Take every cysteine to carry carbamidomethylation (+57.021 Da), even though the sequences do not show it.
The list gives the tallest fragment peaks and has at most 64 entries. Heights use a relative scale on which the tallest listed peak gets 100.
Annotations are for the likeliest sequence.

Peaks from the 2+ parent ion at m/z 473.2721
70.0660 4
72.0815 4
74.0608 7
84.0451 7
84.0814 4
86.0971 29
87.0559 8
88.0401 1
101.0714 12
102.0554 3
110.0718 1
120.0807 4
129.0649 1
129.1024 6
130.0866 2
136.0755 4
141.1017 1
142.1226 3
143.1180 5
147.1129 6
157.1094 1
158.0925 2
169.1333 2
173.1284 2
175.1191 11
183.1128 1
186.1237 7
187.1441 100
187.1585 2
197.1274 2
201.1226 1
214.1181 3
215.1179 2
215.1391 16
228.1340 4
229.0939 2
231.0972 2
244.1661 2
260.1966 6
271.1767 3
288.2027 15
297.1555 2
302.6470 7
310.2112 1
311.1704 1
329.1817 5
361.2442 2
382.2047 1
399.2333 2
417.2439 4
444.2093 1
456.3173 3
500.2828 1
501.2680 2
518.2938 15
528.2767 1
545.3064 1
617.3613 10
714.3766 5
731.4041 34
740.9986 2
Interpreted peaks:
175.1191	y1 +R
288.2027	y2 +L
417.2439	y3 +E
518.2938	y4 +T
617.3613	y5 +V
731.4041	y6 +N
215.1391	b2 +TL
329.1817	b3 +N
157.1094	y1-H2O
158.0925	y1-NH3
271.1767	y2-NH3
399.2333	y3-H2O
500.2828	y4-H2O
501.2680	y4-NH3
714.3766	y6-NH3
197.1274	b2-H2O
311.1704	b3-H2O
74.0608	a1
187.1441	a2
173.1284	VT-CO internal
183.1128	VT-H2O internal
186.1237	NV-CO internal
201.1226	VT internal
214.1181	NV internal
228.1340	LN internal
231.0972	TE internal
444.2093	NVTE internal
72.0815	immonium V
84.0451	immonium E-H2O
86.0971	immonium L/I
87.0559	immonium N
102.0554	immonium E
ID: TLNVTELR
Reliability: almost certain, 99%
Theoretical neutral mass: 944.5291 Da
Protein: Calpain (EmuJ_000719700, A0A068YBR8)
Observed mass: 944.530 Da
Order not fixed by the main ion series: T1-L2

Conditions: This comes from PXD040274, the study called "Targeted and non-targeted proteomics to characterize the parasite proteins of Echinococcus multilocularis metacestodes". The origin of the sample is Echinococcus multilocularis. Recorded for this sample: material: metacestode vesicle tissue; method: nanoLC C18, Q Exactive, data-dependent label-free. Enzymatic digestion was performed using trypsin. Method used for fragmentation: HCD.